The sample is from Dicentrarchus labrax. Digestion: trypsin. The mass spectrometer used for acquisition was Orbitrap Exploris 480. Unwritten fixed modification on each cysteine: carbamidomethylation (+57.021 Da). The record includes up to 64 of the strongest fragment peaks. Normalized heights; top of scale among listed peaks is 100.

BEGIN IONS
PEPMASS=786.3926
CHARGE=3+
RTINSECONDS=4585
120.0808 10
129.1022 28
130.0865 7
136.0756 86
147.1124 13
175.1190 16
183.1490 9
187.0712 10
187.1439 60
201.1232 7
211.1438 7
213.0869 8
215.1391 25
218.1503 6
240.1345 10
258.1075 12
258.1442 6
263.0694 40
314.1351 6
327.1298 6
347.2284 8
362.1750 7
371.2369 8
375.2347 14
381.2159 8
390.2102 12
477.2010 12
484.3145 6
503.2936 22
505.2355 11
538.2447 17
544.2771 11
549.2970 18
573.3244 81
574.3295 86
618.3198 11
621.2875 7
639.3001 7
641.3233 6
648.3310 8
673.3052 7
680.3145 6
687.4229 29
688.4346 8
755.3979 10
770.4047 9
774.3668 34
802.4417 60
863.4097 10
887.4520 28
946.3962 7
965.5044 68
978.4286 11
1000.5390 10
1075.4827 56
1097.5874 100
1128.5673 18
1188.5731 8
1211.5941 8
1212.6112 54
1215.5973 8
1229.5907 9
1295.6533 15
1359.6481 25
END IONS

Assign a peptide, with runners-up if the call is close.
EKLIVDAGSDNSYYDLAQSLR (0.99)

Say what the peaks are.
175.1190 is y1; 375.2347 is y3; 503.2936 is y4; 574.3295 is y5; 802.4417 is y7; 965.5044 is y8; 1128.5673 is y9; 1215.5973 is y10; 258.1442 is b2; 484.3145 is b4; 1229.5907 is b12; 240.1345 is b2-H2O; 1211.5941 is b12-H2O; 136.0756 is immonium Y

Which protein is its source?
Fibrinogen C-terminal domain-containing protein (fga, A0A8C4DM08), residues 109 to 129.

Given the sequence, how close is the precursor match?
The mass error is +0.6 ppm, as the calculated m/z is 786.3922.

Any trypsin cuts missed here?
1 altogether: after K2.

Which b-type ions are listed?
b2, b4 and b12.